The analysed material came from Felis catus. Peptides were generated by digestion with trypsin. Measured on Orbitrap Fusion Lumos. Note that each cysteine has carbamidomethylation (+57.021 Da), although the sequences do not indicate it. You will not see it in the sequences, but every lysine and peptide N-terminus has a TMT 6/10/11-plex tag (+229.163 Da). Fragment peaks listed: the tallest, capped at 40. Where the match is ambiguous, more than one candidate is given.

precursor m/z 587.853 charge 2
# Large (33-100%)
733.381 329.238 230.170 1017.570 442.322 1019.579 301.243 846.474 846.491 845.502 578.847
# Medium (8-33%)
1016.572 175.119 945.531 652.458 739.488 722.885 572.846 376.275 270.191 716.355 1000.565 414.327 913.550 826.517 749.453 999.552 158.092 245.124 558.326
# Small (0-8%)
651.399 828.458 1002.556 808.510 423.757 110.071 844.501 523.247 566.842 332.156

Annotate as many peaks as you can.
y1 +R 175.119; y5 523.247; y7 +PL 733.381; b1 +V 329.238; b2 +L 442.322; b4 +PL 652.458; b5 +S 739.488; b6 +S 826.517; b7 +S 913.550; y1-NH3 158.092; y2-NH3 245.124; y3-NH3 332.156; y7-NH3 716.355; y8-H2O 828.458; b6-H2O 808.510; a1 301.243; a2 414.327; prec-H2O(2+) 578.847; tag ion 230.170

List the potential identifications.
VLPLSSSSR
Reliability: firm

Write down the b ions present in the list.
b1, b2, b4, b5, b6 and b7.

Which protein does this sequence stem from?
Sushi domain containing 2 (SUSD2, A0ABI7ZJR8), residues 615 to 623.